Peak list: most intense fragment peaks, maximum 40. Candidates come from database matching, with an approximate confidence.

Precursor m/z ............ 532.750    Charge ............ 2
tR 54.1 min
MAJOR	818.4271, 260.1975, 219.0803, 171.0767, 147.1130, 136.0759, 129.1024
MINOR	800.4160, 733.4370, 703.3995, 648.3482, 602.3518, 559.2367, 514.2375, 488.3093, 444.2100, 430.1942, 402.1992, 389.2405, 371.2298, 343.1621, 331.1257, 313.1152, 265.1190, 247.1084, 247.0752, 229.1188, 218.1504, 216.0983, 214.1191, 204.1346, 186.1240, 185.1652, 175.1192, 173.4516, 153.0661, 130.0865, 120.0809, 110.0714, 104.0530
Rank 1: DMDTNVEIK
Match confidence: secure, 99%
Alternative assignments: none found
Molecular formula: C43H73N11O18S | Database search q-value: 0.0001 | Species: Fusobacterium nucleatum | Neutral mass: 1063.485 Da
Matched peaks: a2 = 219.0803, y1-H2O = 129.1024, y7 = 818.4271, y1 = 147.1130, y2 = 260.1975, y6 = 703.3995, y3-H2O = 371.2298, internal-DTNV = 430.1942, internal-DTN = 331.1257, b2 = 247.0752, y1-NH3 = 130.0865, y3 = 389.2405, imm(M) = 104.0530, y5 = 602.3518, internal-NVE = 343.1621, y4 = 488.3093, y7-H2O = 800.4160, internal-TNVE = 444.2100, internal-DTN-H2O = 313.1152

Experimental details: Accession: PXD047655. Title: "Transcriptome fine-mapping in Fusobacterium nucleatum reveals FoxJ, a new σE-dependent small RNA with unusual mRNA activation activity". Source organism: Fusobacterium nucleatum subsp. nucleatum ATCC 23726. Conditions of this sample: strain: ATCC 23726; material: cells; genome: NZ_CP028109.1. Digest: trypsin. The fragmentation method was HCD, and the measurements were made on Orbitrap Fusion.